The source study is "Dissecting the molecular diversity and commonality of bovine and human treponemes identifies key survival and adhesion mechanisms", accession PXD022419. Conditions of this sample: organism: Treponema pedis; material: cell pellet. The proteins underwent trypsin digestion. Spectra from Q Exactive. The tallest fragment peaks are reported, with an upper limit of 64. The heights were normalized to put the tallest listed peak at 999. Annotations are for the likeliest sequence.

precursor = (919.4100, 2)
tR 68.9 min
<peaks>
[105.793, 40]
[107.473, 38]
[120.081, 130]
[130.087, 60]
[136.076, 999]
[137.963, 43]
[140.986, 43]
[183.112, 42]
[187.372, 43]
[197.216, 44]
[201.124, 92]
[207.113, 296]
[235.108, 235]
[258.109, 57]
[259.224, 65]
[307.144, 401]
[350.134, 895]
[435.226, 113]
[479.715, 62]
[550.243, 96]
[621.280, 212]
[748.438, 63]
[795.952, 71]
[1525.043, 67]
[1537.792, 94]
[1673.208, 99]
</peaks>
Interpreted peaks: {"307.14": "y2", "550.24": "y4", "621.28": "y5", "235.11": "b2", "350.13": "b3", "130.09": "y1-NH3", "207.11": "a2", "183.11": "int(IS-H2O)", "201.12": "int(IS)", "258.11": "int(EAG)", "120.08": "imm(F)", "136.08": "imm(Y)"}
Leading candidate: YADLISDFYEAGWC(cam)K, good, 90%
Calculated monoisotopic mass: 1836.8029 Da | Precursor mass error: +1.4 ppm | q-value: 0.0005